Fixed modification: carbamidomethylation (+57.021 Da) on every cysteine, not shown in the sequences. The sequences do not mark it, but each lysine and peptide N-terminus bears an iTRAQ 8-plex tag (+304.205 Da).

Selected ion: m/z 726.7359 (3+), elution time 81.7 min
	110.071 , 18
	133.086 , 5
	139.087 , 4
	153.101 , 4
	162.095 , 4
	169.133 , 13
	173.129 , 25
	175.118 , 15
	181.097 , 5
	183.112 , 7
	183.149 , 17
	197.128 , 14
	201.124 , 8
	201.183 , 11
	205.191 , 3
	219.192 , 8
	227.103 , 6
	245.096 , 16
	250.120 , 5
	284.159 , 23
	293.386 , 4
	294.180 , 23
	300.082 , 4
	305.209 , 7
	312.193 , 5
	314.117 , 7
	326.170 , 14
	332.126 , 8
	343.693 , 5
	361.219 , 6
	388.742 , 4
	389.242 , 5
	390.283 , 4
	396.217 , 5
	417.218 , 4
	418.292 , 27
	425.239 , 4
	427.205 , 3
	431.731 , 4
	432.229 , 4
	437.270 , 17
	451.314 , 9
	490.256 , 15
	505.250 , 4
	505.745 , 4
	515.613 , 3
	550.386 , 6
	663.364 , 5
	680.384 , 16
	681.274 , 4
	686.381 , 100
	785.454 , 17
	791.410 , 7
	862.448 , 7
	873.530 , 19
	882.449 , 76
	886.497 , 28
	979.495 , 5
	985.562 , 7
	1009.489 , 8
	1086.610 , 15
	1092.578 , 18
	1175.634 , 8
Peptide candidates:
1. LFDSDPITVTVPVEVSR [0.99]
Modified residues: only the fixed ones
Elemental formula: C91[13C]7H160N23[15N]O31
Calculated mass: 2177.1887 Da
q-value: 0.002
From protein: Clusterin (CLU, P10909)
Location: 409-425
Protein's organism: Homo sapiens
Neutral mass: 2177.186 Da
Order taken from the database: F2-D3, S4-D5, P12-V13, V15-S16
What each peak is: [(169.133, "int(VP-28)"), (173.129, "int(TV-28)"), (175.118, "y1"), (183.112, "int(TV-18)"), (197.128, "int(VP)"), (201.124, "int(TV)"), (305.209, "intact tag"), (326.170, "int(DPI)"), (343.693, "y6^2"), (361.219, "y3"), (418.292, "b1"), (425.239, "int(VPVE)"), (490.256, "y4"), (680.384, "b3"), (686.381, "y6"), (785.454, "y7"), (882.449, "b5"), (886.497, "y8"), (979.495, "b6"), (985.562, "y9"), (1086.610, "y10"), (1092.578, "b7"), (1175.634, "b8-18")]

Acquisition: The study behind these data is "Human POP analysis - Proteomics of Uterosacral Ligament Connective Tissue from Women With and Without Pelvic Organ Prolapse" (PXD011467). The sample under study is from Homo sapiens. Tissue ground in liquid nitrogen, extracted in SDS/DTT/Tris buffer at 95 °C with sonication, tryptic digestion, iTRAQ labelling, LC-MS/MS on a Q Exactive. Proteolysis: trypsin. The mass spectrometer was Q Exactive.